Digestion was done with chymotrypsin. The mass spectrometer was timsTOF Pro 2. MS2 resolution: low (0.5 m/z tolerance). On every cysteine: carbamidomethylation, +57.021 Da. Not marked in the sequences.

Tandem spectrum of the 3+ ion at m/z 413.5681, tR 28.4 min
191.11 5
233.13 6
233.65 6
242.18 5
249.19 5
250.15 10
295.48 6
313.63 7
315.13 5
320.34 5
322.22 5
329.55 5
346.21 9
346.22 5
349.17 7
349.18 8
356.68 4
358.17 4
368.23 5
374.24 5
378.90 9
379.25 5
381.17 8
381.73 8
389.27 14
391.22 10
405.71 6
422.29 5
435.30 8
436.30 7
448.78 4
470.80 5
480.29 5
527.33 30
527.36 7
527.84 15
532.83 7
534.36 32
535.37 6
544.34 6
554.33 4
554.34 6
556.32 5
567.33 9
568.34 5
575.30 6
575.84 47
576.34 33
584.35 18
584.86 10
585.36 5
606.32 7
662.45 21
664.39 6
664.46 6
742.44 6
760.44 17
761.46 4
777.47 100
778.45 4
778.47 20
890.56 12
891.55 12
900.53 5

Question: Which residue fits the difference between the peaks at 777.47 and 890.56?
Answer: The residue mass of leucine or isoleucine (L/I) is 113.08, which matches the gap of 113.09.

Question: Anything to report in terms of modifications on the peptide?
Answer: None.

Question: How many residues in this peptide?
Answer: Length: 10 residues.

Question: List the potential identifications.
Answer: ANYIDKVRFL
Reliability: 0.99

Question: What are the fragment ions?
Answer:
349.18 → b3
389.27 → y6^2+
435.30 → y3
527.33 → y8^2+
534.36 → y4
535.37 → y4 13C
554.34 → b9^2+
584.35 → y9^2+
662.45 → y5
760.44 → y6-17
761.46 → y6-17 13C
777.47 → y6
778.45 → y6 13C
890.56 → y7

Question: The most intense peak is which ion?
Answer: The ion y6 accounts for m/z 777.47: the last 6 residues (DKVRFL), charge 1+.

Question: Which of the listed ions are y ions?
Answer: y3, y4, y5, y6, y7, y8 and y9.

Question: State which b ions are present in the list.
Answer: b3 and b9.

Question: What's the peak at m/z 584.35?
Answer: m/z 584.35 is identified as y9^2+, representing the last 9 residues (NYIDKVRFL), charge 2+.